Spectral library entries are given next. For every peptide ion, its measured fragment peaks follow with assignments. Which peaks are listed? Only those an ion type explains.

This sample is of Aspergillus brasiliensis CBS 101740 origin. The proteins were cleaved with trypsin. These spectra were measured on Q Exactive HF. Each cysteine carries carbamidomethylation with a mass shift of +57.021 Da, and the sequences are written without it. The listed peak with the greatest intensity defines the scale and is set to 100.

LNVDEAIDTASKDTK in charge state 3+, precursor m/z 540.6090
129.1025: 55 = y1-18; 147.1124: 18 = y1; 186.1241: 44 = int(NV-28); 211.1072: 32 = b2-17; 214.1185: 15 = int(NV);
215.1019: 26 = int(VD); 217.0819: 15 = int(DT); 228.1340: 100 = b2; 245.0761: 56 = int(DE); 248.1593: 75 = y2;
316.1123: 51 = int(DEA); 344.1464: 13 = int(VDE); 363.1869: 19 = y3; 415.1813: 23 = int(VDEA); 525.2740: 15 = y10^2;
578.3131: 32 = y5; 589.8007: 14 = y11^2; 647.3091: 19 = y12^2; 649.3494: 27 = y6; 750.3938: 36 = y7;
847.4084: 20 = y8-18; 865.4213: 94 = y8; 978.5099: 31 = y9; 1049.5411: 24 = y10; 1293.6188: 20 = y12
ID confidence: near certain